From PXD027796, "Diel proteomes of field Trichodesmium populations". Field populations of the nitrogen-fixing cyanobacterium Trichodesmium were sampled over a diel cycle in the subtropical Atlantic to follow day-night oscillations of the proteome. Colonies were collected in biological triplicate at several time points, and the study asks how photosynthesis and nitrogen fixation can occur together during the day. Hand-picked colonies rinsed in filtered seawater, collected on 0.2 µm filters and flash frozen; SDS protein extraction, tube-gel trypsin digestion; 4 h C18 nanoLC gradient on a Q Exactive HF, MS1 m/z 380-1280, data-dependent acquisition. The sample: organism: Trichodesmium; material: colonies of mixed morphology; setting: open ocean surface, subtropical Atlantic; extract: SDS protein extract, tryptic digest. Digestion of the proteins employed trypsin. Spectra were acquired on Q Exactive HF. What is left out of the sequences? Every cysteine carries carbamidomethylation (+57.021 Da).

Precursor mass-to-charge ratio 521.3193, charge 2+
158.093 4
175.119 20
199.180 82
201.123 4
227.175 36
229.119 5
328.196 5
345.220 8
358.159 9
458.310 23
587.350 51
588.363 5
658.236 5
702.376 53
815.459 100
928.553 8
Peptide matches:
1. LLLDEIGLR (99%)
Chemical formula: C47H84N12O14
Calculated monoisotopic mass: 1040.6230 Da
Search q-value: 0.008
Order not shown by the fragments: G7-L8
Assignments:
| m/z | ion |
|---|---|
| 158.093 | y1-NH3 |
| 175.119 | y1 |
| 199.180 | a2 |
| 201.123 | int. LD-CO |
| 227.175 | b2 |
| 229.119 | int. LD |
| 328.196 | y3-NH3 |
| 345.220 | y3 |
| 358.159 | int. LDE |
| 458.310 | y4 |
| 587.350 | y5 |
| 702.376 | y6 |
| 815.459 | y7 |
| 928.553 | y8 |